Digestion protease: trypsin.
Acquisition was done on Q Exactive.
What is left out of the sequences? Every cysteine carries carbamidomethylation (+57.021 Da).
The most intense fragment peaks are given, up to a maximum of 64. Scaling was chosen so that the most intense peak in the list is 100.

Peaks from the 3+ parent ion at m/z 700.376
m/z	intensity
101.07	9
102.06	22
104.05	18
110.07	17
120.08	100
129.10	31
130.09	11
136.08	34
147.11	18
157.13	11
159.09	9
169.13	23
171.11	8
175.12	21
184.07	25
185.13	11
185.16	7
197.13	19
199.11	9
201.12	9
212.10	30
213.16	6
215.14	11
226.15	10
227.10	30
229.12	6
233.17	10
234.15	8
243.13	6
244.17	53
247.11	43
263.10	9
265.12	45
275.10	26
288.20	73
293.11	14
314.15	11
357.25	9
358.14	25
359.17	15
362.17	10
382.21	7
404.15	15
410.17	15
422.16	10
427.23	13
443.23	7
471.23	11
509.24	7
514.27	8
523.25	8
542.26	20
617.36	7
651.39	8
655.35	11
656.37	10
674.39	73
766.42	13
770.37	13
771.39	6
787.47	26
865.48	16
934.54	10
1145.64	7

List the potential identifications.
LAPEMIALDPNFIGTLDLR
Posterior probability: 99%
Other possibilities: none in contention

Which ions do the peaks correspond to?
120.08 is Imm-F, 288.20 is y2, 674.39 is y6, 787.47 is y7, 358.14 is internal-PEM, 102.06 is Imm-E, 175.12 is y1, 542.26 is b5, 104.05 is Imm-M, 359.17 is internal-PNF, 655.35 is b6, 157.13 is a2, 185.13 is b2, 471.23 is internal-PEMI, 656.37 is y6-H2O, 934.54 is y8, 514.27 is a5, 1145.64 is y10, 617.36 is y5

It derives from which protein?
U three protein 7 (NCU01502, Q1K5K9), residues 450 to 468.

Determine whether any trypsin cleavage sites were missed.
None present.

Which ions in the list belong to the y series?
y1, y2, y5, y6, y7, y8 and y10.

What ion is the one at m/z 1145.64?
Assignment for m/z 1145.64: y10, i.e. the last 10 residues (PNFIGTLDLR), charge 1+.